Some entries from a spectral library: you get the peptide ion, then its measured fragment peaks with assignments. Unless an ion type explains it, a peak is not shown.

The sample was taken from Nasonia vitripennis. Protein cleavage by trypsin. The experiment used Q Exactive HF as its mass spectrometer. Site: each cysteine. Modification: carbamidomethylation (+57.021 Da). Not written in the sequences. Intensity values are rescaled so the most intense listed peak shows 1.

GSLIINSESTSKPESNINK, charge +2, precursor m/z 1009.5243
m/z 147.113 I 0.058 (y1), m/z 199.180 I 0.055 (int LI-CO), m/z 227.175 I 0.062 (int LI), m/z 228.134 I 0.045 (int IN), m/z 240.133 I 0.671 (b3-H2O)
m/z 244.129 I 0.065 (y2-NH3), m/z 258.144 I 0.584 (b3), m/z 261.155 I 0.350 (y2), m/z 343.233 I 0.303 (a4), m/z 353.217 I 0.085 (b4-H2O)
m/z 371.228 I 0.729 (b4), m/z 374.238 I 0.089 (y3), m/z 456.318 I 0.114 (a5), m/z 466.303 I 0.049 (b5-H2O), m/z 484.311 I 0.155 (b5)
m/z 488.282 I 0.064 (y4), m/z 541.262 I 0.060 (int PESNI), m/z 575.314 I 0.173 (y5), m/z 685.389 I 0.049 (b7), m/z 759.356 I 0.041 (y14-NH3++)
m/z 767.868 I 0.118 (y14++), m/z 783.395 I 0.051 (y7-H2O), m/z 784.387 I 0.097 (y7-NH3), m/z 797.409 I 0.051 (b8-NH3), m/z 801.408 I 1.000 (y7)
m/z 815.905 I 0.046 (y15-NH3++), m/z 824.411 I 0.212 (y15++), m/z 880.952 I 0.100 (y16++), m/z 929.498 I 0.156 (y8), m/z 937.490 I 0.055 (y17++)
m/z 1000.511 I 0.138 (p-H2O++), m/z 1001.013 I 0.231 (p-NH3++), m/z 1016.533 I 0.184 (y9), m/z 1117.581 I 0.133 (y10), m/z 1187.584 I 0.058 (y11-NH3)
m/z 1204.614 I 0.339 (y11), m/z 1217.632 I 0.069 (b12), m/z 1315.652 I 0.055 (y12-H2O), m/z 1316.633 I 0.047 (y12-NH3), m/z 1333.653 I 0.193 (y12)
m/z 1420.691 I 0.302 (y13), m/z 1516.721 I 0.056 (y14-H2O), m/z 1517.710 I 0.200 (y14-NH3), m/z 1534.733 I 0.668 (y14), m/z 1644.816 I 0.041 (b16)
m/z 1647.811 I 0.380 (y15), m/z 1757.889 I 0.060 (b17)
Confidence: 0.99

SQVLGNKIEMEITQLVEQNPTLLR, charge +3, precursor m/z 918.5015
m/z 215.139 I 0.062 (int IT), m/z 216.098 I 0.338 (b2), m/z 230.114 I 0.181 (int TQ), m/z 288.203 I 0.189 (y2), m/z 315.166 I 0.265 (b3)
m/z 343.197 I 0.101 (int ITQ), m/z 401.285 I 0.061 (y3), m/z 428.252 I 0.080 (b4), m/z 502.335 I 0.051 (y4), m/z 599.388 I 0.517 (y5)
m/z 615.313 I 0.229 (b11++), m/z 671.851 I 0.127 (b12++), m/z 713.435 I 0.404 (y6), m/z 713.872 I 0.099 (b13-NH3++), m/z 722.381 I 0.138 (b13++)
m/z 777.405 I 0.076 (b14-H2O++), m/z 786.408 I 0.112 (b14++), m/z 840.499 I 0.107 (b8), m/z 841.490 I 0.489 (y7), m/z 842.950 I 0.115 (b15++)
m/z 969.540 I 0.131 (b9), m/z 970.531 I 0.991 (y8), m/z 1052.568 I 0.068 (y9-NH3), m/z 1069.598 I 1.000 (y9), m/z 1100.574 I 0.156 (b10)
m/z 1182.684 I 0.348 (y10), m/z 1229.617 I 0.348 (b11), m/z 1293.704 I 0.062 (y11-NH3), m/z 1310.743 I 0.141 (y11), m/z 1342.703 I 0.160 (b12)
m/z 1411.783 I 0.144 (y12), m/z 1425.728 I 0.065 (b13-H2O), m/z 1443.755 I 0.073 (b13)
Confidence: 0.99